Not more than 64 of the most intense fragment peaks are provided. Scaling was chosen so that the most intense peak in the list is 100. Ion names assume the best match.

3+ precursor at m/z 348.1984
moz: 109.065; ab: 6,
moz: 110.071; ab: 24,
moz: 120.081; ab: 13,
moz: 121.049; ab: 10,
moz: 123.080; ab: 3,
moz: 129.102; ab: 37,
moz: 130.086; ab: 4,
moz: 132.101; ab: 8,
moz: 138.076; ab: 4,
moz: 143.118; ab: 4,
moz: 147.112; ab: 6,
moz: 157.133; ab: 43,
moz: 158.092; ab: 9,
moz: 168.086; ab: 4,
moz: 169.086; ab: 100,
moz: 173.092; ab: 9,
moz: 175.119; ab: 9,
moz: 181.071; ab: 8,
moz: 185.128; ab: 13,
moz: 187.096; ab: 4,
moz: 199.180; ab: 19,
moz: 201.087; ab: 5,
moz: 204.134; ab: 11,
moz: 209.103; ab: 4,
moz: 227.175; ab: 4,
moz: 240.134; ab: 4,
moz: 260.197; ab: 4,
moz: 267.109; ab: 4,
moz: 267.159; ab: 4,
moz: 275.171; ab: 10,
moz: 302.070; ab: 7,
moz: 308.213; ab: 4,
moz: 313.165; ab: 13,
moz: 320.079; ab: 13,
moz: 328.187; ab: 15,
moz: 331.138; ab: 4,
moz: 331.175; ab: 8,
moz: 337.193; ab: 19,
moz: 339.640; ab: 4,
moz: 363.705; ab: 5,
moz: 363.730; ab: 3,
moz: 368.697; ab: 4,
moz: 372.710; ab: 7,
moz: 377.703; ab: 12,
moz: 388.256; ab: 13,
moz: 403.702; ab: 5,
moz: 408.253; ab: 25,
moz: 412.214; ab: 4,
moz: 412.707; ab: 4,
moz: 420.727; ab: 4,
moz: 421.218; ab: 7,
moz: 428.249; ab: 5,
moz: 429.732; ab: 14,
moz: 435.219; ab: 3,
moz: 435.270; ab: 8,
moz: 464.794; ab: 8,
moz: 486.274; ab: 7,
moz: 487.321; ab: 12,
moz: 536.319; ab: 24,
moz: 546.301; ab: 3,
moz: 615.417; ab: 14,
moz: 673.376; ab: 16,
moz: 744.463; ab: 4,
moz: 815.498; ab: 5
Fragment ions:
- y1, 175.12
- y3, 435.27
- y4, 536.32
- y5, 673.38
- y5++, 337.19
- y6++, 372.71
- y7++, 429.73
- y8++, 486.27
- b2, 185.13
- y1-NH3, 158.09
- y5-H2O++, 328.19
- y6-H2O++, 363.71
- y7-H2O++, 420.73
- y7-NH3++, 421.22
- a2, 157.13
- Imm-H, 110.07
- Imm-F, 120.08
Assignment: ALNAHTFLR (0.99)
PTMs: none; Elemental formula: C47H75N15O12; Calculated monoisotopic mass: 1041.5720 Da; Precursor mass error: +1.3 ppm; Backbone bonds with an ion: 7 of 8; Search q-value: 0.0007; Measured neutral mass: 1041.573 Da; Order not shown by the fragments: F7-L8

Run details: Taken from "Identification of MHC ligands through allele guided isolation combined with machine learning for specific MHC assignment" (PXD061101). The biological material was derived from Homo sapiens. Sample details: strain: LP-1; material: cell line MHC class I immunopeptides; extract: 50% acetonitrile C18 elution. These peptides were analyzed without prior protease digestion. Mass spectrometer: Q Exactive. Fragmentation method: HCD.